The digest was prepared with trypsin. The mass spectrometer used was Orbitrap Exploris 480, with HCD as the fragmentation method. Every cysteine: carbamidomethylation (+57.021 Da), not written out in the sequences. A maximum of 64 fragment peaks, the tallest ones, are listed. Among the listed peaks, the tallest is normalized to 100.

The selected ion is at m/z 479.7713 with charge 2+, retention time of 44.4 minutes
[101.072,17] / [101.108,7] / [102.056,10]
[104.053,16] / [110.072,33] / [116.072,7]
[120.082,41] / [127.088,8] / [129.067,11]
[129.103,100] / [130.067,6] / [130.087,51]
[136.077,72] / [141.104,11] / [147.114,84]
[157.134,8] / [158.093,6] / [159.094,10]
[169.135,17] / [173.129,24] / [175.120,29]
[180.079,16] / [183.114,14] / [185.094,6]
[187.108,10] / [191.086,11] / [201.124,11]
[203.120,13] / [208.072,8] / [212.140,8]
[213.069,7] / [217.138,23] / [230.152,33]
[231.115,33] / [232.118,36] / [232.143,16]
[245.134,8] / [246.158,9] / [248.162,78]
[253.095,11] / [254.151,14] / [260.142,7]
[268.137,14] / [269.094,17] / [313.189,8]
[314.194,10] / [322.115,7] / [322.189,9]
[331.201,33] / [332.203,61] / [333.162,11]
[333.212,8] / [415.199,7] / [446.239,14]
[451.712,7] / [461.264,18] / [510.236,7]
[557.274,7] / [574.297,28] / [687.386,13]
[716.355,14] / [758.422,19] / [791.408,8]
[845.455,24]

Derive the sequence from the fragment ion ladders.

The precursor, m/z 479.7713 with charge state 2+, has neutral mass 957.528 Da.

y series, C-terminal residue first, counted from water plus a proton (19.018):
y1 175.120: +156.102 = R
y2 246.158: +71.038 = A
y4 446.239: +200.081 = a gap, perhaps A + E
y5 574.297: +128.058 = Q
y6 687.386: +113.089 = L/I
y7 758.422: +71.036 = A
y8 845.455: +87.033 = S
From: last y ion; to: whole peptide (MH+); difference: 113.08 = L/I

These singly charged ions give only part of the sequence: LSALQ[200.081]AR. Each L may be isoleucine.

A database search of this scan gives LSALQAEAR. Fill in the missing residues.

Gap 200.081 -> AE (200.080)
Total: 957.524 Da calculated, 957.528 Da from the precursor.

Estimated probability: 0.99
Assigned peaks: Q immonium (101.072); E immonium (102.056); y1-NH3 (158.093); a2 (173.129); y1 (175.120); b2-H2O (183.114); b2 (201.124); y2 (246.158); b3-H2O (254.151); y4 (446.239); y5-NH3 (557.274); y5 (574.297); y6 (687.386); y7 (758.422); y8 (845.455)